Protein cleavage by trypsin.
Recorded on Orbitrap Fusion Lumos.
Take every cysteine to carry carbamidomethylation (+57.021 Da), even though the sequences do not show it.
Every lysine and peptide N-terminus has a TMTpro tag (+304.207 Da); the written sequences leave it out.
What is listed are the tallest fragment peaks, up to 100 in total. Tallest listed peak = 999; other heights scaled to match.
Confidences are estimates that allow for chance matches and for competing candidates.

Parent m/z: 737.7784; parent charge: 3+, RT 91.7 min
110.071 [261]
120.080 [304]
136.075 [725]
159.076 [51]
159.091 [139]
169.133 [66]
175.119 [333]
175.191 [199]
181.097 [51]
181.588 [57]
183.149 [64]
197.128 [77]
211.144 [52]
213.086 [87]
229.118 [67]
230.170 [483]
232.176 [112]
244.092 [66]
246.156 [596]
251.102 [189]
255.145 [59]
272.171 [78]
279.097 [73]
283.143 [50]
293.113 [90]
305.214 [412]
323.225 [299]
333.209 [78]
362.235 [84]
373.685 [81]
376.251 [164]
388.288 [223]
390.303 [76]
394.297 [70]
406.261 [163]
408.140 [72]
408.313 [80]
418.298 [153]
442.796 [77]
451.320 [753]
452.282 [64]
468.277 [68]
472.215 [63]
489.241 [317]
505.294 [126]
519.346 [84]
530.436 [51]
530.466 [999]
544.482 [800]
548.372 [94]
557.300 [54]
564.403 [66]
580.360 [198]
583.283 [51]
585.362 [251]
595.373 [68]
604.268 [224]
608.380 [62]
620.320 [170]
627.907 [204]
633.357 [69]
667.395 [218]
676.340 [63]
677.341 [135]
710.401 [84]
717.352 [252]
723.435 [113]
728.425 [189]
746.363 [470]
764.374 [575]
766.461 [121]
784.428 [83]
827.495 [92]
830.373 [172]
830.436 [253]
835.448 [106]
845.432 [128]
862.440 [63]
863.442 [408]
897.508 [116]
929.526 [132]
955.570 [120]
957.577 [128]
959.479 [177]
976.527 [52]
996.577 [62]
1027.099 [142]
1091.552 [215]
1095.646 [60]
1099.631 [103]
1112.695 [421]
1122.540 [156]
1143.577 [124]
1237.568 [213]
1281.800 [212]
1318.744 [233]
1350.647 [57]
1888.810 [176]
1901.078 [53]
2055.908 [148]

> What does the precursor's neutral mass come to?
2210.313 Da. Working: subtract the proton mass 1.00728 from the m/z, then multiply by 3.

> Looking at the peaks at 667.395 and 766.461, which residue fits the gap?
With a residue mass of 99.068, valine (V) matches the gap of 99.066.

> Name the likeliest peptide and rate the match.
KFLDGIYVSEK
Reliability: 0.98

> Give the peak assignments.
| m/z | ion |
|---|---|
| 451.320 | y1 |
| 580.360 | y2 |
| 667.395 | y3 |
| 766.461 | y4 |
| 929.526 | y5 |
| 1099.631 | y7 |
| 442.796 | b2^2 |
| 1112.695 | b4 |
| 585.362 | b5^2 |
| 723.435 | b7^2 |
| 120.080 | imm. F |
| 136.075 | imm. Y |
| 305.214 | tag ion |
Probable second peptide in the scan: AEDGSVIDYELIDQDAR/3 at m/z 738.37, with y1 175.119, y2 246.156, y4 489.241, b2 505.294, y5 604.268, b3 620.320, b4 677.341, y6 717.352, b5 764.374, y7 830.436, b6 863.442, y8 959.479, b7 976.527, b8 1091.552, y9 1122.540, y10 1237.568, y11 1350.647